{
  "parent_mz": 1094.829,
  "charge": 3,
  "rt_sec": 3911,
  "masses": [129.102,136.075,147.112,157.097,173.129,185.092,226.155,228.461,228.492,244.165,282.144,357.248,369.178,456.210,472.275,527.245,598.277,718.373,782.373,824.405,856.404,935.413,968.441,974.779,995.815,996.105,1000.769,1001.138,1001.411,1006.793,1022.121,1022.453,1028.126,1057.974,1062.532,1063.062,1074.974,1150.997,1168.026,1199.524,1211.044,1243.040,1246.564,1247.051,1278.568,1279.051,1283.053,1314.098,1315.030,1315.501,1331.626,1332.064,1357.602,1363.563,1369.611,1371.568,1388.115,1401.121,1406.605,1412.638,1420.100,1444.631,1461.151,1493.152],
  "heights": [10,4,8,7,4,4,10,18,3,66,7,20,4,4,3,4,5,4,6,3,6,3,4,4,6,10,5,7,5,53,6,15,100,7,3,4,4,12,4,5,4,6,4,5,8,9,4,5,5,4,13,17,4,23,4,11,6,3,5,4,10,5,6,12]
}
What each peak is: [(1028.126, "y29 3+"), (244.165, "y2"), (357.248, "y3"), (1022.453, "y18-NH3 2+"), (1493.152, "y28 2+"), (129.102, "y1-H2O"), (226.155, "y2-H2O"), (147.112, "y1"), (1278.568, "y23 2+"), (282.144, "int. SPP"), (856.404, "y15 2+"), (1243.040, "y22 2+"), (782.373, "y6"), (1461.151, "y28-CH4SO 2+"), (1444.631, "y27 2+"), (1314.098, "y24 2+"), (1199.524, "y21 2+"), (369.178, "int. SPPS"), (1246.564, "y23-CH4SO 2+"), (136.075, "Y immonium"), (173.129, "a2"), (1357.602, "y25 2+"), (968.441, "y8"), (718.373, "y6-CH4SO"), (1211.044, "y22-CH4SO 2+"), (1369.611, "b14"), (527.245, "int. PPSSSA"), (456.210, "int. PPSSS"), (1401.121, "y26 2+"), (472.275, "y4"), (824.405, "y15-CH4SO 2+")]
Suggested sequence: LSPPSSSAASSYSFSDLNSTRGDADM(+15.99)YDLPK - firm
Matched intensity: 55% | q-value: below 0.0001 | Protein: Emerin (EMD, P50402) | Residues: 48-78

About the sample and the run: The sample was obtained from Homo sapiens. Recorded for this sample: strain: HEK-293T; material: nuclear extract; extract: mNeonGreen-Trap immunoprecipitation. The protein sample was treated with trypsin for digestion. Fragmentation by HCD; spectra measured on Orbitrap Exploris 480.